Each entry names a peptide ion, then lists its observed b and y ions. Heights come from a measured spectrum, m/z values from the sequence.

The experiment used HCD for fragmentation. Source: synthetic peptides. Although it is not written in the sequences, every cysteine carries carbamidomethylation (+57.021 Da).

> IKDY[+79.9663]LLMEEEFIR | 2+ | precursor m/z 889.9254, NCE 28
175.119   290 y1
242.186   120 b2
357.213   70 b3
435.271   90 y3
564.314   80 y4
600.243   220 b4
693.357   230 y5
713.327   250 b5
822.399   420 y6
826.411   210 b6
833.383   810 y12(2+)
953.440   780 y7
957.452   110 b7
1066.524   530 y8
1179.608   260 y9
1422.637   240 y10
1537.664   1000 y11

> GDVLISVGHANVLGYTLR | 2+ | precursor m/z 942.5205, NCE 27
175.119   116 y1
272.124   314 b3
288.203   23 y2
385.208   674 b4
389.251   70 y3
498.292   233 b5
552.314   23 y4
572.317   58 y10(2+)
585.324   128 b6
600.828   81 y11(2+)
609.336   233 y5
650.362   151 y12(2+)
684.393   58 b7
693.878   395 y13(2+)
722.420   163 y6
741.414   23 b8
806.962   163 y15(2+)
821.488   58 y7
856.496   395 y16(2+)
878.473   163 b9
935.531   267 y8
949.510   151 b10
1006.568   360 y9
1063.553   35 b11
1143.627   337 y10
1162.621   81 b12
1200.648   1000 y11
1275.706   105 b13
1299.717   233 y12
1386.749   535 y13
1495.790   23 b15
1499.833   151 y14

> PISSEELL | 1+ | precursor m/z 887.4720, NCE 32
132.102   40 y1
211.144   550 b2
245.186   60 y2
298.176   640 b3
374.229   20 y3
385.208   220 b4
514.251   420 b5
643.293   1000 b6
677.335   10 y6
756.377   310 b7

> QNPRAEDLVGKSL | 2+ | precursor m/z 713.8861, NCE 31
132.102   40 y1
219.134   110 y2
243.109   100 b2
347.229   170 y3
404.250   420 y4
406.188   70 b7(2+)
462.730   130 b8(2+)
496.263   30 b4
512.265   50 b9(2+)
540.775   30 b10(2+)
567.300   20 b5
592.835   80 y11(2+)
604.823   160 b11(2+)
616.403   80 y6
648.339   740 b12(2+)
811.369   370 b7
924.453   370 b8
1023.522   1000 b9
1080.543   530 b10
1184.663   70 y11
1208.638   90 b11

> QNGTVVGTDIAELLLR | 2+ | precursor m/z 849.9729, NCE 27
175.119   40 y1
243.109   90 b2
288.203   40 y2
300.130   40 b3
401.178   90 b4
401.287   50 y3
500.246   90 b5
514.371   50 y4
599.315   60 b6
600.353   20 y11(2+)
643.414   40 y5
649.888   10 y12(2+)
714.451   90 y6
827.535   90 y7
942.562   120 y8
1043.609   120 y9
1100.631   1000 y10
1199.699   680 y11
1298.768   180 y12
1399.816   50 y13
1456.837   120 y14

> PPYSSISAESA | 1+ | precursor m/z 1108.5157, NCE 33
195.113   140 b2
358.176   790 b3
445.208   800 b4
464.199   50 y5
532.240   1000 b5
645.324   760 b6
732.356   500 b7
803.393   500 b8
914.410   170 y9
932.436   760 b9
1011.463   200 y10
1019.468   260 b10

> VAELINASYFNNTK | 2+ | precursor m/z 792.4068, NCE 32
147.113   30 y1
171.113   600 b2
248.160   60 y2
300.155   1000 b3
362.203   110 y3
413.239   440 b4
476.246   260 y4
526.324   50 b5
623.315   310 y5
640.366   10 b6
711.404   40 b7
786.378   200 y6
873.410   430 y7
944.447   310 y8
1058.490   770 y9
1171.574   340 y10
1284.658   100 y11
1413.701   30 y12
1484.738   10 y13

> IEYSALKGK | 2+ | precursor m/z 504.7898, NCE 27
147.113   10 y1
204.134   50 y2
243.134   660 b2
332.229   60 y3
383.727   140 y7(2+)
406.197   40 b3
445.313   60 y4
448.248   90 y8(2+)
493.229   10 b4
516.350   90 y5
564.266   20 b5
603.382   260 y6
677.350   10 b6
766.446   1000 y7
895.488   270 y8